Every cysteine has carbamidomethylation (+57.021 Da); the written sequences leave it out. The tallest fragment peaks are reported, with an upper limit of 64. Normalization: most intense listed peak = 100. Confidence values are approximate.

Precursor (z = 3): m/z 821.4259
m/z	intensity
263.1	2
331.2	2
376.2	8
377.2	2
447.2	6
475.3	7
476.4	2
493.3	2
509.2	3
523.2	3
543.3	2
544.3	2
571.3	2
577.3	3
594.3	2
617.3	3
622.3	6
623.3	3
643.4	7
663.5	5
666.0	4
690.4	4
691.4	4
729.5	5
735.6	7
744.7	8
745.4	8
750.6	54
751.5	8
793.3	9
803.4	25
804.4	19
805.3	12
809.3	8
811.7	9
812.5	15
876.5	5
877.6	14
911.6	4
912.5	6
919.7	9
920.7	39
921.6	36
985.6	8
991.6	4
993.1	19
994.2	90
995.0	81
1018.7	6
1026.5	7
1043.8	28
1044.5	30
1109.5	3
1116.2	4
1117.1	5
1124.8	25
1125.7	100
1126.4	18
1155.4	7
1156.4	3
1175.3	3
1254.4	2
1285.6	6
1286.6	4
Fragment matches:
y17^2	877.6
y18^2 +S	920.7
y19^2 +F	994.2
y20^2 +V	1044.5
y21^2 +Y	1125.7
y21^3	750.6
y22^2 +V	1175.3
b3 +LVY	376.2
b4 +V	475.3
b5 +F	622.3
b6-H2O	691.4
b3 13C	377.2
b4 13C	476.4
Best candidate: LVYVFSQDFTVFGGSLSGAHAQK[Label:2H(4)], probable, 90%
Formula: C114H164[2H]4N28O33; Monoisotopic mass: 2461.2580 Da; Mass error: -0.9 ppm; Share of listed intensity explained: 43%; Protein: Propionyl-CoA carboxylase beta chain, mitochondrial (PCCB, P05166); Position in protein: 118-140; Observed mass: 2461.256 Da; Order not fixed by the main ion series: Q7-K23

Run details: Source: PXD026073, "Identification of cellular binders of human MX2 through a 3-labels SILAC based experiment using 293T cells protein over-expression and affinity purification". In terms of species, the sample is from Homo sapiens. Conditions of this sample: strain: 293T; material: cell lysate; extract: streptavidin affinity purification. Cleavage enzyme: trypsin. Instrument: LTQ Orbitrap Velos. Low-resolution MS/MS; allow 0.5 m/z on fragment masses.